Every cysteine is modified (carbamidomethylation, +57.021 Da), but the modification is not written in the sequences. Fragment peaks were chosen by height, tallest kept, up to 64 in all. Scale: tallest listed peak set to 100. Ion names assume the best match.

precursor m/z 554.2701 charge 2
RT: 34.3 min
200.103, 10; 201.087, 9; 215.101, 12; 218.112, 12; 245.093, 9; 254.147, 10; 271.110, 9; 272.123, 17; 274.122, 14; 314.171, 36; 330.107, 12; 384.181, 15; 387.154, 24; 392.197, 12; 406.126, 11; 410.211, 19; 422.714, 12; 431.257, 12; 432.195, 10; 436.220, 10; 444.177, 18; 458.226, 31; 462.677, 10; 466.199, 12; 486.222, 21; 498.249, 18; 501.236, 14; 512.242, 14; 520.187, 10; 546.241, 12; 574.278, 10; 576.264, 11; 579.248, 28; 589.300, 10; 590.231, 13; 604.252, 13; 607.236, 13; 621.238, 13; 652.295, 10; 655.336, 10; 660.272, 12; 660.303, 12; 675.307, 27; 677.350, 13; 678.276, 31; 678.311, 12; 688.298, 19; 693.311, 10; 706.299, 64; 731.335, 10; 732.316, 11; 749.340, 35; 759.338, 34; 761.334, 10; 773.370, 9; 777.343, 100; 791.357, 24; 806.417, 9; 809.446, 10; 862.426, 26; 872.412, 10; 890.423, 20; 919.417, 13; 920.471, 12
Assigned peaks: 218.112 [y2 +QA] | 215.101 [b2 +VD] | 387.154 [b4 +DG] | 486.222 [b5 +V] | 706.299 [b7 +GY] | 777.343 [b8 +A] | 890.423 [b9 +L] | 200.103 [y2-H2O] | 201.087 [y2-NH3] | 314.171 [y3-NH3] | 688.298 [b7-H2O] | 759.338 [b8-H2O] | 872.412 [b9-H2O] | 458.226 [a5] | 678.311 [a7] | 749.340 [a8] | 862.426 [a9] | 272.123 [int(DGV)]
Peptide call: VDDGVGYALQA
Match confidence: 0.99
Chemical formula: C48H74N12O18
Intensity explained: 45%
Bonds covered: 6 of 10
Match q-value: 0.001
From protein: OmpW family outer membrane cation channel (ompW, A0A0H3C811)
Observed mass: 1106.526 Da
Peptide ends: one end was not made by the enzyme
Order not shown by the fragments: V1-D2, D3-G4, G6-Y7, Q10-A11

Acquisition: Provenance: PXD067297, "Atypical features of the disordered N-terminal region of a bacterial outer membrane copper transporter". The sample was taken from Caulobacter vibrioides NA1000. The sample: strain: NA1000; medium: PYE. The proteins had been digested by trypsin. Acquisition instrument: timsTOF Pro.